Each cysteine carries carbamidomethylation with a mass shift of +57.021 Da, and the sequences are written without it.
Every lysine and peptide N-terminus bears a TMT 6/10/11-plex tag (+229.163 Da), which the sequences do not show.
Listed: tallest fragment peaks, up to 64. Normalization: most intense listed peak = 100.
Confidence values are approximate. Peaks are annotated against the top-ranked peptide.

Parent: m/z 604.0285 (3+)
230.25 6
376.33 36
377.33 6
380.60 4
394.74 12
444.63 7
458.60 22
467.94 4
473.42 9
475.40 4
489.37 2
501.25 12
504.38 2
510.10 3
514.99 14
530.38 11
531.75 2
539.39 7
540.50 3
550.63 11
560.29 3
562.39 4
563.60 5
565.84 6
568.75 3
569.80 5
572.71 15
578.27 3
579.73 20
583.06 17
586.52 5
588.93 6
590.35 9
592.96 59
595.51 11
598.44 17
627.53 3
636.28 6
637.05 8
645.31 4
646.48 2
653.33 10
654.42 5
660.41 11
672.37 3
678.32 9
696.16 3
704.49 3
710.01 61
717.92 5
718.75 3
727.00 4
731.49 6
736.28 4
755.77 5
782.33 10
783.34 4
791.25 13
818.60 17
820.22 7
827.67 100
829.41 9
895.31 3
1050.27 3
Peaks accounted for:
376.33 → y1 +K
539.39 → y2 +Y
653.33 → y3 +N
782.33 → y4 +E
394.74 → b3 2+ +AKE
458.60 → b4 2+ +Q
514.99 → b5 2+ +I
579.73 → b6 2+ +E
717.92 → b8 2+ +NY
377.33 → y1 13C
540.50 → y2 13C
654.42 → y3 13C
783.34 → y4 13C
Peptide: AKEQIENYK 0.99
Formula: C73[13C]12H139N16[15N]3O23 | Calculated monoisotopic mass: 1809.0605 Da | Protein: Alpha-(1,6)-fucosyltransferase (FUT8, Q9BYC5) | Location: 93-101 | Order taken from the database: A1-E3

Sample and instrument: Species: Homo sapiens. Sample details: run type: fraction series; material: hiPSC-derived pancreatic endocrine cells and adult pancreatic islets (mixed in TMT pool); extract: basic pH reversed-phase peptide fraction. The enzyme used for digestion was trypsin. For these measurements the instrument was Orbitrap Fusion and fragmentation was done by CID. Low-resolution MS/MS; allow 0.5 m/z on fragment masses.